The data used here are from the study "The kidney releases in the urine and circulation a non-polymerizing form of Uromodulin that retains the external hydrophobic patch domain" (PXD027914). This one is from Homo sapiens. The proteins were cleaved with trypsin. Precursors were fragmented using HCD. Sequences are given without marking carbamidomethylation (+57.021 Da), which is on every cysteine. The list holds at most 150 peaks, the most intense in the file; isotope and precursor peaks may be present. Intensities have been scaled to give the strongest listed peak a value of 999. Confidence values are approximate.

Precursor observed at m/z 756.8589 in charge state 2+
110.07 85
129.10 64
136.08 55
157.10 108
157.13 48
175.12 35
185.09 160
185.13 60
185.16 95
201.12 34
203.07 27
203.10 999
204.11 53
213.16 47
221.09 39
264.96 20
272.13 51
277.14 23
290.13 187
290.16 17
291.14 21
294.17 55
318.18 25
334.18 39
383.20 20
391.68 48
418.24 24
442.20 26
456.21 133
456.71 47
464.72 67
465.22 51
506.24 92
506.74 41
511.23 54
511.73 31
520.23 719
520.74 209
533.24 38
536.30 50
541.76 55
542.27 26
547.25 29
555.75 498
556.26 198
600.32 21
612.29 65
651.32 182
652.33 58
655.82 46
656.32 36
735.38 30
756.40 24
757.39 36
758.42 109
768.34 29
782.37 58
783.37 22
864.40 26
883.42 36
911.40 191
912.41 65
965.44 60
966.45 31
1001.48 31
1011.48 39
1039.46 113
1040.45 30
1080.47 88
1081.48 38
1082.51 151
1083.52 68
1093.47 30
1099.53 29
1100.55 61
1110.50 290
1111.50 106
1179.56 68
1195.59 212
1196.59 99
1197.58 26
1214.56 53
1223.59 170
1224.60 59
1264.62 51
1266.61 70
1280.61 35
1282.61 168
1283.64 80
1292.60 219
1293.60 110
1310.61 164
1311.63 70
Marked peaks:
ion	m/z
y_2 +PS	203.10
y_3 +S	290.13
b_2 +HR	294.17
b_4 +LE	536.30
b_5 +D	651.32
b_6 +M	782.37
b_6^2	391.68
b_7 +E	911.40
b_7^2	456.21
b_8 +Q	1039.46
b_8^2	520.23
b_9 +A	1110.50
b_9^2	555.75
b_10 +L	1223.59
b_10^2	612.29
b_11 +S	1310.61
b_11^2	655.82
y_2-H2O	185.09
y_3-H2O	272.13
b_2-NH3	277.14
b_8-H2O^2	511.23
b_8-NH3^2	511.73
b_9-NH3	1093.47
b_11-H2O	1292.60
a_9	1082.51
a_10	1195.59
internal AL-CO	157.13
internal AL	185.13
internal LS	201.12
imm. H	110.07
y_2 isotope	204.11
y_3 isotope	291.14
b_7^2 isotope	456.71
b_8^2 isotope	520.74
b_9^2 isotope	556.26
b_5 isotope	652.33
b_11^2 isotope	656.32
b_6 isotope	783.37
b_7 isotope	912.41
a_9 isotope	1083.52
b_9 isotope	1111.50
a_10 isotope	1196.59
b_10 isotope	1224.60
b_11-H2O isotope	1293.60
b_11 isotope	1311.63
Leading candidate: HRLEDMEQALSPS
Est. probability: 0.99
Modifications: none; Formula: C62H101N19O23S; Monoisotopic mass: 1511.7038 Da; Precursor mass error: -0.4 ppm; Share of listed intensity explained: 73%; Cleavages seen: 9 of 12; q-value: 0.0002; Organism: Homo sapiens; Order taken from the database: H1-R2, L3-E4, P12-S13